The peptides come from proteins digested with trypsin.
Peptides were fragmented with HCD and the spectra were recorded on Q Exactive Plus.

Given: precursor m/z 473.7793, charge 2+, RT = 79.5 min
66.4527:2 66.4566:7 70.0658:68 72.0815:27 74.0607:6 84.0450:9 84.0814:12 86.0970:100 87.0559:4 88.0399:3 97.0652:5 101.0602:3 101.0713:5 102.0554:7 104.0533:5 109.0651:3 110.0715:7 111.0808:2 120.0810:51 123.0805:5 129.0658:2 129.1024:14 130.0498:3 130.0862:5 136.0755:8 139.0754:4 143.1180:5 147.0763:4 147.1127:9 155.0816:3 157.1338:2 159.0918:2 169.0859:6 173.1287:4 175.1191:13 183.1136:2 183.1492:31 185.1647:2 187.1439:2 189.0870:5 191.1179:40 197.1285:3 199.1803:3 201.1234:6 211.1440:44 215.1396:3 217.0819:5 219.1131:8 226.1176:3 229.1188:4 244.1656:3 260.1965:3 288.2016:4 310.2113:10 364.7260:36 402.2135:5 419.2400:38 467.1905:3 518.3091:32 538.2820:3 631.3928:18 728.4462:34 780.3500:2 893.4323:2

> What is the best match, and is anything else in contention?
AFPLVPFR
Posterior probability: 98%

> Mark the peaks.
175.1191 is y(1)+, 419.2400 is y(3)+, 518.3091 is y(4)+, 631.3928 is y(5)+, 728.4462 is y(6)+, 364.7260 is y(6)++, 219.1131 is b(2)+, 402.2135 is y(3)-NH3+, 191.1179 is a(2)+, 183.1492 is int PL-CO, 197.1285 is int VP, 211.1440 is int PL, 310.2113 is int PLV, 70.0658 is P immonium, 72.0815 is V immonium, 86.0970 is L/I immonium, 120.0810 is F immonium

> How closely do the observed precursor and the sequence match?
m/z (calc) = 473.7791; error = +0.4 ppm.

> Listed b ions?
b2.

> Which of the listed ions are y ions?
y1, y3, y4, y5 and y6.